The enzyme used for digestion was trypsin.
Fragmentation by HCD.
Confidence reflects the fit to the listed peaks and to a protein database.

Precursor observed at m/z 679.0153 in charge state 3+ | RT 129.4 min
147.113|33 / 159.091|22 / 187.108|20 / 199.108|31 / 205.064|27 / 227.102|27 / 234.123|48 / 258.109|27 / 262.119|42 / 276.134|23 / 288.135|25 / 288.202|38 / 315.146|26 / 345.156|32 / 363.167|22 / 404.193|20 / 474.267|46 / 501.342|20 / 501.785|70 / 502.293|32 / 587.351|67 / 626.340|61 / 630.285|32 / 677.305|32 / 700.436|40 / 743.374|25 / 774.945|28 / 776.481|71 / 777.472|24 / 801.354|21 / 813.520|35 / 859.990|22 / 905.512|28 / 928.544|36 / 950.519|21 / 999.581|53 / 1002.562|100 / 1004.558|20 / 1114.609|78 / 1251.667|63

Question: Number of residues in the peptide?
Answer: Its length is 17 residues.

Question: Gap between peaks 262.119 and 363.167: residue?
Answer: Delta = 101.048; match: threonine (T) (residue mass 101.048).

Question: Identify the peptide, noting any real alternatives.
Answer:
1. NFTWQVAADPEFQQIIK, probability 99%

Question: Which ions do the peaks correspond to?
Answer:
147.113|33 [y_1] / 159.091|22 [immonium W] / 187.108|20 [none] / 199.108|31 [none] / 205.064|27 [none] / 227.102|27 [none] / 234.123|48 [a_2] / 258.109|27 [int. AAD] / 262.119|42 [b_2] / 276.134|23 [none] / 288.135|25 [none] / 288.202|38 [none] / 315.146|26 [none] / 345.156|32 [b_3-18] / 363.167|22 [b_3] / 404.193|20 [int. FQQ] / 474.267|46 [none] / 501.342|20 [y_4] / 501.785|70 [y_8^2] / 502.293|32 [none] / 587.351|67 [none] / 626.340|61 [none] / 630.285|32 [int. PEFQQ] / 677.305|32 [b_5] / 700.436|40 [none] / 743.374|25 [int. PEFQQI] / 774.945|28 [none] / 776.481|71 [none] / 777.472|24 [none] / 801.354|21 [none] / 813.520|35 [none] / 859.990|22 [none] / 905.512|28 [y_7] / 928.544|36 [none] / 950.519|21 [none] / 999.581|53 [none] / 1002.562|100 [y_8] / 1004.558|20 [none] / 1114.609|78 [none] / 1251.667|63 [none]
Likely interfering peptide: M(ox)GNGLLAIHDADILLGELR [z=3] - b_2 205.064, y_2 288.202, y_4 474.267, y_5 587.351, y_6 700.436, y_7 813.520, y_8 928.544, y_9 999.581, y_10 1114.609, y_11 1251.667